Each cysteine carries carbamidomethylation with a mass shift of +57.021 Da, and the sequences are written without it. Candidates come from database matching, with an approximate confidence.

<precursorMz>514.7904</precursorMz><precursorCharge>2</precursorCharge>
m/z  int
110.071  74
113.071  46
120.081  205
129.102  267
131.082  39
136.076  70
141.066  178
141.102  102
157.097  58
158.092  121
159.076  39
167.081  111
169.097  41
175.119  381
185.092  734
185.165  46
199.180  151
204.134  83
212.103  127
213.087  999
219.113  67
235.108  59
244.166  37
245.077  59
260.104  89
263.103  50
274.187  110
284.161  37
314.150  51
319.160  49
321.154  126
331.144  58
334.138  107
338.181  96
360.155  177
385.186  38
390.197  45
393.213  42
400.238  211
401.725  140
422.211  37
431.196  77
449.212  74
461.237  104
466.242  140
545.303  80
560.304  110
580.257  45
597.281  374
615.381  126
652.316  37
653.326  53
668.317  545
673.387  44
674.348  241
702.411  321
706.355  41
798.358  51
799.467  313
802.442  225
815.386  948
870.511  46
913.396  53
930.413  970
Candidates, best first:
- GTAPSVLEVR (confidence 99%)
Monoisotopic mass: 1027.5662 Da | Bond coverage: 6 of 9
Assignments: y1 at 175.119, y2 at 274.187, y5 at 615.381, y6 at 702.411, y7 at 799.467, y7²⁺ at 400.238, y8 at 870.511, b2 at 159.076, y1-NH3 at 158.092, b2-H2O at 141.066, b3-H2O at 212.103, a2 at 131.082
Apparently also in the isolation window: PDFAMQYR/2 at m/z 514.24, with b2 at 213.087, y2 at 338.181, b3 at 360.155, y3 at 466.242, y4 at 597.281, y5 at 668.317, y6 at 815.386, y7 at 930.413

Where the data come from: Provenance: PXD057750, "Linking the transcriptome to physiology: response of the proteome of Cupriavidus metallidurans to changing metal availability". The sample material stems from Cupriavidus metallidurans CH34. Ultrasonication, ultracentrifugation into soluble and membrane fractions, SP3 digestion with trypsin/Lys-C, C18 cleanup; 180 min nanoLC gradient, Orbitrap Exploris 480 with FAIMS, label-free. Sample details: medium: Tris-buffered mineral salt medium with sodium gluconate. The digestion used trypsin. Run on Orbitrap Exploris 480, fragmented with HCD.